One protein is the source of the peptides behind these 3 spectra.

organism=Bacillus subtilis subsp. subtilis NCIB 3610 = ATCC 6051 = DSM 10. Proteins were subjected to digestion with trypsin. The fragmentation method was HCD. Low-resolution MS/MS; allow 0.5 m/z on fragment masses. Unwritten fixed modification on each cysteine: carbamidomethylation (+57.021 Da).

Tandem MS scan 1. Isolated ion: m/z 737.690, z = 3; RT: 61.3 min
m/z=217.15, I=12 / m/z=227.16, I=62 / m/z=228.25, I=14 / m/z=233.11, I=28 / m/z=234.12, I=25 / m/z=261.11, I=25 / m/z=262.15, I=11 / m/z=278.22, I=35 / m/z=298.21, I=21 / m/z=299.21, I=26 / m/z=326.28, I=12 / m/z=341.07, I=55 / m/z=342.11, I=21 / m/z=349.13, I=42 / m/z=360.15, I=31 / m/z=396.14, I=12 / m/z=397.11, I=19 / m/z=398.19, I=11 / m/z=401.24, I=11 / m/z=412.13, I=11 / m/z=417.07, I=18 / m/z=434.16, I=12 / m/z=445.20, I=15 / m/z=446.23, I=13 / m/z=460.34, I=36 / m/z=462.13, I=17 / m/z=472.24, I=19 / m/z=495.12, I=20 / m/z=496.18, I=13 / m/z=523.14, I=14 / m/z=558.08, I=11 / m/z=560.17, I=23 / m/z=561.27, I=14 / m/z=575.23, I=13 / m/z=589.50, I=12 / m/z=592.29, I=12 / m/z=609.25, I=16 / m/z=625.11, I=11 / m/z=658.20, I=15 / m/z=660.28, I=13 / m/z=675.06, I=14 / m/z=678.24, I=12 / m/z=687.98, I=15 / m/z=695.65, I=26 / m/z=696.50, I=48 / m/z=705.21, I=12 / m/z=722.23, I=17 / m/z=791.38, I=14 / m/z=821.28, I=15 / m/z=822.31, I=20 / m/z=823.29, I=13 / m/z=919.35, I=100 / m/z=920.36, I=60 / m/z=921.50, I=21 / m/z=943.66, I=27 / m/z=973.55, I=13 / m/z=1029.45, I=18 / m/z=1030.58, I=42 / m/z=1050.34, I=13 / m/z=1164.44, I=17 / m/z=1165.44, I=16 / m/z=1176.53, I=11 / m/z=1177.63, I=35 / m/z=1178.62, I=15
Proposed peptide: YNAILFVPENMPFDYYSK (confidence 0.99)
Ions assigned:
* 234.12 = y2
* 278.22 = b2
* 349.13 = b3
* 397.11 = y3
* 434.16 = a4
* 445.20 = b4-NH3
* 460.34 = y7++
* 462.13 = b4
* 560.17 = y4
* 575.23 = b5
* 658.20 = y5-NH3
* 695.65 = y11++ or b12++
* 822.31 = y6
* 823.29 = y6 M+1
* 919.35 = y7
* 920.36 = y7 M+1
* 1029.45 = b9-H2O
* 1050.34 = y8
* 1164.44 = y9
* 1165.44 = y9 M+1

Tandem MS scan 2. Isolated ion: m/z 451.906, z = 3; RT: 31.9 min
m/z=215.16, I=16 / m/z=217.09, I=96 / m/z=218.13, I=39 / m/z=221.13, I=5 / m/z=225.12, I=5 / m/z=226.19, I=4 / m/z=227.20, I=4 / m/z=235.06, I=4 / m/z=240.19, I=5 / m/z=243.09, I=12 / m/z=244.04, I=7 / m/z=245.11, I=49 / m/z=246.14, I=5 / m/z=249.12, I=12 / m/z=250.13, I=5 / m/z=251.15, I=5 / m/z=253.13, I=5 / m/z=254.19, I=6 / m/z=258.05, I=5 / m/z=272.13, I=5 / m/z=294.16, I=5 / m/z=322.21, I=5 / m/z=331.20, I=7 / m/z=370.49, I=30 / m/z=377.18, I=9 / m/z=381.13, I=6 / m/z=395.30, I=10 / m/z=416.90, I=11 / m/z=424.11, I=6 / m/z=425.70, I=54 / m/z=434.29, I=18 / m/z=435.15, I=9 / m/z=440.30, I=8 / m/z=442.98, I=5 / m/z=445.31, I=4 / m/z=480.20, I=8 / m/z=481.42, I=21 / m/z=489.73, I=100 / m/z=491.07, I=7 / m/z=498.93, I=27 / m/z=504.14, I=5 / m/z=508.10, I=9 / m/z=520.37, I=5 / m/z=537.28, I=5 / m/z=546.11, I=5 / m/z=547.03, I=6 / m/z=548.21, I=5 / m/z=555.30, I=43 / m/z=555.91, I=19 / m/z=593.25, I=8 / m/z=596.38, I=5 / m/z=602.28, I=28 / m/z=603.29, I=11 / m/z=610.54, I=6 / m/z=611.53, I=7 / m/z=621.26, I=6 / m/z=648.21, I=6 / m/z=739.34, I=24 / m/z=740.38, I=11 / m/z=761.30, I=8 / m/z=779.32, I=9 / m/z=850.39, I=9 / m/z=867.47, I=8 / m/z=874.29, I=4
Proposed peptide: DELEQHLGTIAK (confidence 0.99)
Ions assigned:
* 217.09 = a2
* 245.11 = b2
* 331.20 = y3
* 370.49 = y7++
* 434.29 = y8++
* 489.73 = y9-H2O++ or y5
* 498.93 = y9++
* 555.30 = y10++
* 602.28 = y6
* 603.29 = y6 M+1
* 739.34 = y7
* 740.38 = y7 M+1
* 867.47 = y8

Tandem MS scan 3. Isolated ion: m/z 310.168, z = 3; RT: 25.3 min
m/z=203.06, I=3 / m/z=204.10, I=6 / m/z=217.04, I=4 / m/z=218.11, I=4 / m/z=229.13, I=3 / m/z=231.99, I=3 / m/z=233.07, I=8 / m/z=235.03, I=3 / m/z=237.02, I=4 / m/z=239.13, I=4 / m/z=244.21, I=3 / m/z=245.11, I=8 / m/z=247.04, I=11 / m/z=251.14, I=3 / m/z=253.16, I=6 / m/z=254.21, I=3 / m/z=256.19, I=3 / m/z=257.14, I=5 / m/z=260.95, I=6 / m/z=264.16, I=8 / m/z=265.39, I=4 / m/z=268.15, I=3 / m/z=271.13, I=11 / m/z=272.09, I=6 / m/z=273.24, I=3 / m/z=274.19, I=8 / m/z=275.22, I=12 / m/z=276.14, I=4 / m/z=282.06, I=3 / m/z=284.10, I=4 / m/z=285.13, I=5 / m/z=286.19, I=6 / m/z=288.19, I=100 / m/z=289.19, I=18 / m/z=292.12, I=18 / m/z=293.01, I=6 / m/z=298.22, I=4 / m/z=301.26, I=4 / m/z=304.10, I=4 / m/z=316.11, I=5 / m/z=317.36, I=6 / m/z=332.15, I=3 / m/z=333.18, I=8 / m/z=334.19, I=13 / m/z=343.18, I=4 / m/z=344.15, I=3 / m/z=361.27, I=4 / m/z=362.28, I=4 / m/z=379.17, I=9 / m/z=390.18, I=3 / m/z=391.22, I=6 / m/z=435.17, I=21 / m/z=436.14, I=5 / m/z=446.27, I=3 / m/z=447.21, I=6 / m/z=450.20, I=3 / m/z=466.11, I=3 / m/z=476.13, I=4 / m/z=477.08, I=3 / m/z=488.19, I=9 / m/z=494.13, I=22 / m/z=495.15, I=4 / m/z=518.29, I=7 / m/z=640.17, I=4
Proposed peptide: KYSDFIR (confidence 0.85); else other (confidence 0.15)
Ions assigned:
* 264.16 = a2
* 271.13 = y2-NH3
* 288.19 = y2
* 292.12 = b2
* 379.17 = b3
* 435.17 = y3
* 436.14 = y3 M+1
* 494.13 = b4
* 495.15 = b4 M+1

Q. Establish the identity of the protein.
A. Chaperone protein HtpG (htpG, P46208).

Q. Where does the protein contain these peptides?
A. DELEQHLGTIAK (85-96), KYSDFIR (197-203), YNAILFVPENMPFDYYSK (279-296).

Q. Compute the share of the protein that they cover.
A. 6% (37 of 626 residues).